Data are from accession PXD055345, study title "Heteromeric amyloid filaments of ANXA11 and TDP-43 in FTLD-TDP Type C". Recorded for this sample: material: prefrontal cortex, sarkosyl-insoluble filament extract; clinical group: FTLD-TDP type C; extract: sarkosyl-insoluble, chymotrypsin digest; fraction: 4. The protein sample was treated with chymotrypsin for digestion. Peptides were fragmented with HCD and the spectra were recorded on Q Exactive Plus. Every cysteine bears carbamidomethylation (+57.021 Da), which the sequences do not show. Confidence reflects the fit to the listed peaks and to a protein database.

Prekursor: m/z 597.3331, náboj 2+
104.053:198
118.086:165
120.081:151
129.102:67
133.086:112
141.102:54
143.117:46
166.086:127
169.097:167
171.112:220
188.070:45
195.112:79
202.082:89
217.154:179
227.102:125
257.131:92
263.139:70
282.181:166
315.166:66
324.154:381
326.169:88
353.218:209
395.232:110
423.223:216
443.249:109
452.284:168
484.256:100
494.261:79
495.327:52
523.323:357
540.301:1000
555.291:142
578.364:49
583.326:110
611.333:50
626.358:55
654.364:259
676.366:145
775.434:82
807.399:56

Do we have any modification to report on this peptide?
No, there is none to report.

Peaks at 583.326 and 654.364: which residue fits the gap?
The gap is 71.038, which matches alanine (A), residue mass 71.037.

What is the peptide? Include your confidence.
VAMPALAPPEVV [secure]

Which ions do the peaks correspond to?
118.086 y1 +V, 217.154 y2 +V, 443.249 y4 +PE, 540.301 y5 +P, 611.333 y6 +A, 171.112 b2 +VA, 583.326 b6, 654.364 b7 +A, 143.117 a2, 282.181 int. PAL, 324.154 int. PPE, 326.169 int. PEV, 353.218 int. PALA, 423.223 int. PPEV, 104.053 imm(M)

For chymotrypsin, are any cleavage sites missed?
Cleavage did not occur after L6; the total is 1.

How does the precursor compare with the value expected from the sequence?
The error is -0.8 ppm, given a calculated m/z of 597.3336.